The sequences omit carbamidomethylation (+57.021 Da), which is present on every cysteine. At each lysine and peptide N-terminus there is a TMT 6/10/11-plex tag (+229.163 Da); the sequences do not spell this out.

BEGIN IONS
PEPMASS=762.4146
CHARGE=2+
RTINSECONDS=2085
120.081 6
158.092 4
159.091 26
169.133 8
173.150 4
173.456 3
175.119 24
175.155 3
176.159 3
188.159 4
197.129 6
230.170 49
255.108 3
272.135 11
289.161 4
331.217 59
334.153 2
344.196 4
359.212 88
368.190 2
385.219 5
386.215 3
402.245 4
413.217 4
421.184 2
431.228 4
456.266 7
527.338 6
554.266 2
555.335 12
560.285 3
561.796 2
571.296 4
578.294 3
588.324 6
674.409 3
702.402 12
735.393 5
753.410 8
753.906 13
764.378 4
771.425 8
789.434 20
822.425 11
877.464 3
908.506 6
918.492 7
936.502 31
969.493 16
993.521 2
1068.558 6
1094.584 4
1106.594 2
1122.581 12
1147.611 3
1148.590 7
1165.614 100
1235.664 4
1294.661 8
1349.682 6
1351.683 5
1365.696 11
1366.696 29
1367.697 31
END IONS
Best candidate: EPVFSFWLNR (0.99)
Molecular formula: C71[13C]4H107N16[15N]O17 | Error: +0.7 ppm | Matched intensity: 82% | Backbone bonds with an ion: 9 of 9 | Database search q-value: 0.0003 | Observed mass: 1522.815 Da
Fragment assignments: immonium F = 120.081; y1-NH3 = 158.092; immonium W = 159.091; internal PV-CO = 169.133; y1 = 175.119; internal PV = 197.129; tag ion = 230.170; y2-NH3 = 272.135; y2 = 289.161; a1 = 331.217; internal FW = 334.153; internal PVF = 344.196; b1 = 359.212; y3-NH3 = 385.219; y3 = 402.245; internal SFW = 421.184; internal PVFS = 431.228; b2 = 456.266; a3 = 527.338; b3 = 555.335; y4-NH3 = 571.296; internal PVFSF = 578.294; y4 = 588.324; a4 = 674.409; b4 = 702.402; y5 = 735.393; prec-H2O++ = 753.410; prec-NH3++ = 753.906; internal PVFSFW = 764.378; b5-H2O = 771.425; b5 = 789.434; y6 = 822.425; a6 = 908.506; b6-H2O = 918.492; b6 = 936.502; y7 = 969.493; y8 = 1068.558; a7 = 1094.584; b7 = 1122.581; y9-H2O = 1147.611; y9-NH3 = 1148.590; y9 = 1165.614; b8 = 1235.664

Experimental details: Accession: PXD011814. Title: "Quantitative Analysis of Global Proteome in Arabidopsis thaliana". Organism(s): Arabidopsis thaliana. Experimental condition: material: seedling. Digestion protease: trypsin. The spectra come from Q Exactive, and fragmentation was by HCD.